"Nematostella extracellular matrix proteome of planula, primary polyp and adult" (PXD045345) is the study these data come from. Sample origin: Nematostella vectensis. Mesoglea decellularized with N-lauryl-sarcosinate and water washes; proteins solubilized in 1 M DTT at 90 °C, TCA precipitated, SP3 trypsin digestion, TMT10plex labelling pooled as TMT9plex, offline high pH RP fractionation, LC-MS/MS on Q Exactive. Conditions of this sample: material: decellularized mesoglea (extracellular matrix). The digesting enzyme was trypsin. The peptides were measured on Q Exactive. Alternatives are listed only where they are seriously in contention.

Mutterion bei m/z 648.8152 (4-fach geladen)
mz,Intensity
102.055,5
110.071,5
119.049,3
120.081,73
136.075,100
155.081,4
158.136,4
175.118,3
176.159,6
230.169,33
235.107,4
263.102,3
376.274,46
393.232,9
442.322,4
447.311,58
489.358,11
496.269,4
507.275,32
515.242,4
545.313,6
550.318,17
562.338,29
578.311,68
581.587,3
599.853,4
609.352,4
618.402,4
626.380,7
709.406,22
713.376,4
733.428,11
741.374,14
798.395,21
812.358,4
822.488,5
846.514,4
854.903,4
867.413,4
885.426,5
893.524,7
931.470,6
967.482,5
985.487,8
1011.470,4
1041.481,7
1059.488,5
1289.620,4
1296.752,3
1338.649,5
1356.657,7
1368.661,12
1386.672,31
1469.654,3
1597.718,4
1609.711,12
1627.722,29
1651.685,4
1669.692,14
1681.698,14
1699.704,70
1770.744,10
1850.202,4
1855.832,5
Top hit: [+229.1629]-YNAYGSSSFPGVSDAIFDAK[+229.1629] and a potassium ion in place of a proton (+37.956 Da), position not fixed by the fragments (prob. 90%)
Species: Nematostella vectensis
Fragment matches:
  376.274 y1
  447.311 y2
  562.338 y3
  709.406 y4
  822.488 y5
  893.524 y6
  1289.620 y10
  1386.672 y11
  393.232 b1
  507.275 b2
  578.311 b3
  741.374 b4
  798.395 b5
  885.426 b6
  1059.488 b8
  1699.704 b14
  1770.744 b15
  545.313 y3-17
  515.242 y7-17^2
  1368.661 y11-18
  867.413 b6-18
  1041.481 b8-18
  1681.698 b14-18
  550.318 a3
  713.376 a4
  155.081 internal PG
  235.107 internal AY
  263.102 internal FD
  120.081 Imm-F
  136.075 Imm-Y
  230.169 cleaved tag